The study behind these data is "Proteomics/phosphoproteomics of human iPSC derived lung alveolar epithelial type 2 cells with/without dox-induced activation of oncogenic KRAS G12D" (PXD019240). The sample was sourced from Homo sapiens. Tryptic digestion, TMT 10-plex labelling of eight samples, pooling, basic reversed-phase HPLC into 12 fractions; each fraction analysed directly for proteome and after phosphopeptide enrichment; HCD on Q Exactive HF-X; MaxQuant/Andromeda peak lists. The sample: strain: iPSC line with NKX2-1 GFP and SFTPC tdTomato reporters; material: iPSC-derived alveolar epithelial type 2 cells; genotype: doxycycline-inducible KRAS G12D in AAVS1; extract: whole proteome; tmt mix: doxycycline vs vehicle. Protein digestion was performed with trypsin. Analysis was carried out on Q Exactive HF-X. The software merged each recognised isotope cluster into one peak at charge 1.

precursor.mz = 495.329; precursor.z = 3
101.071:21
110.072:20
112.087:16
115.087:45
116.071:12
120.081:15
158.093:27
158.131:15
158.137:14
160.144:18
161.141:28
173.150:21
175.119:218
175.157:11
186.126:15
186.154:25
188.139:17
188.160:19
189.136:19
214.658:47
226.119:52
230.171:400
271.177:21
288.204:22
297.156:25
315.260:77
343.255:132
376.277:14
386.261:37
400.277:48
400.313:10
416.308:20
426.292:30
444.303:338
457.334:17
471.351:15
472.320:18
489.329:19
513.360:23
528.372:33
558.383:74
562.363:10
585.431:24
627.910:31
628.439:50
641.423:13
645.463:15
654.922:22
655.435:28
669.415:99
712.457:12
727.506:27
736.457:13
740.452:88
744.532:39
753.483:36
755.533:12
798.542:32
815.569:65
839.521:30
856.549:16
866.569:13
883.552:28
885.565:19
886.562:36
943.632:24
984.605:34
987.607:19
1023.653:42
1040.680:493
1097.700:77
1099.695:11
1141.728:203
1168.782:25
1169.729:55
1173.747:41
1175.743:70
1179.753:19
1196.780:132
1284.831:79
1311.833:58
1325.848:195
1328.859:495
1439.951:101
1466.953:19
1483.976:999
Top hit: [+229.1629]-LTPQAVK[+229.1629]IR
Confidence: 99%
Modifications: a TMT 6/10/11-plex tag on the N-terminus and a TMT 6/10/11-plex tag on K7 | Chemical formula: C62[13C]8H124N16[15N]2O16 | Share of listed intensity explained: 66% | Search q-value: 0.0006 | Organism: Homo sapiens | Observed mass: 1482.965 Da | Residues whose order the peaks leave open: none
Peak assignments: y1 = 175.119, y2 = 288.204, y3 = 645.463, y4 = 744.532, y5 = 815.569, y6 = 943.632, y6^2 = 472.320, y7 = 1040.680, y8 = 1141.728, b1 = 343.255, b2 = 444.303, b4 = 669.415, b5 = 740.452, b6 = 839.521, b7 = 1196.780, b8^2 = 655.435, y1-17 = 158.093, y2-17 = 271.177, y3-17 = 628.439, y4-17 = 727.506, y5-17 = 798.542, y7-17 = 1023.653, y8-18^2 = 562.363, b2-18 = 426.292, b7-17 = 1179.753, a1 = 315.260, a2 = 416.308, a3 = 513.360, a4 = 641.423, a5 = 712.457, a7 = 1168.782, precursor-18^3 = 489.329, precursor = 1483.976, internal PQA = 297.156, internal AVK[+229.1629] = 528.372, internal PQAVK[+229.1629] = 753.483, internal PQAVK[+229.1629]I = 866.569, Imm-Q = 101.071, Imm-R-17 = 112.087, whole tag = 230.171